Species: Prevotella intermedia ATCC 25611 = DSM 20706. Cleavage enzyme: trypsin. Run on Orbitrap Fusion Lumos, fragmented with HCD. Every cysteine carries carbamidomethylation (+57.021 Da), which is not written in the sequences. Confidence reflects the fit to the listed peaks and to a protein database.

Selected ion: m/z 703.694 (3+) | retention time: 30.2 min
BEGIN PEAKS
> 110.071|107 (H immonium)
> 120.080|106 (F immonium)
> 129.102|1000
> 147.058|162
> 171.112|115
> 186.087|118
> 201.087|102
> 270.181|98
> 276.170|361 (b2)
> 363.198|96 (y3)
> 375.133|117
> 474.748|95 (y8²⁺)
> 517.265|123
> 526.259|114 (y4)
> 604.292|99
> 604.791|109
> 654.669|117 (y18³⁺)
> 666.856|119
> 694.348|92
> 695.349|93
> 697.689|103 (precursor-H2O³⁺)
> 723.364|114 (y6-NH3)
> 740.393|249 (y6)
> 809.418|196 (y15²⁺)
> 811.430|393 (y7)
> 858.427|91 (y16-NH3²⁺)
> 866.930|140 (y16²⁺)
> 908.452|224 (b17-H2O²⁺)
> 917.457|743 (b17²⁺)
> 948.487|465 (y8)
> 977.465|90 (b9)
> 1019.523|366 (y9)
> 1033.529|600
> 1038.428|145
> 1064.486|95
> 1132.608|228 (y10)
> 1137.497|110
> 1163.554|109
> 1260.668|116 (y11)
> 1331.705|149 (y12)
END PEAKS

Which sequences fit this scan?
  FKTN[Deamidated]GTQAQIAHATLYSTR	98%